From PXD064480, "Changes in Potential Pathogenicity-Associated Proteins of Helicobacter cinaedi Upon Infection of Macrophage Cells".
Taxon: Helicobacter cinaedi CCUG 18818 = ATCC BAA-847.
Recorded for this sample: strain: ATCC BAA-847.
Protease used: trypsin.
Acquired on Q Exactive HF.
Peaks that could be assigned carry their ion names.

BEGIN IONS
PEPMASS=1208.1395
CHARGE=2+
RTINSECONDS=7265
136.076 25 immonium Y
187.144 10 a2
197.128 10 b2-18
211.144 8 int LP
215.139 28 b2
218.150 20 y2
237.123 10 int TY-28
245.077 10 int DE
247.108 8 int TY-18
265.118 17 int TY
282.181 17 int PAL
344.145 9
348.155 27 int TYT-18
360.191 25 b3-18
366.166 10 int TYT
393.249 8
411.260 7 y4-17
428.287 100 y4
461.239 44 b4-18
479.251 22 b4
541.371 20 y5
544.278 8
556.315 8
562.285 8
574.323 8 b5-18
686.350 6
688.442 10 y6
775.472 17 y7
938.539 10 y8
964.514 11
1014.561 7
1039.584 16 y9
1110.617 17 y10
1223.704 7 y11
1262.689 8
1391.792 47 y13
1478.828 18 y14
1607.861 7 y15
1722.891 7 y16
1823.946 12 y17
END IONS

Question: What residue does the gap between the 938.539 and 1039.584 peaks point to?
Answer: Spacing 101.045 -> threonine (T), residue mass 101.048.

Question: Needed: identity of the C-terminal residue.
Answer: K, lysine.

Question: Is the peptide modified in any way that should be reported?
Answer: No reportable modification.

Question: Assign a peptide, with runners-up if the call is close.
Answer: ITYTLTDESPALATYSFLPIAK
Confidence: near certain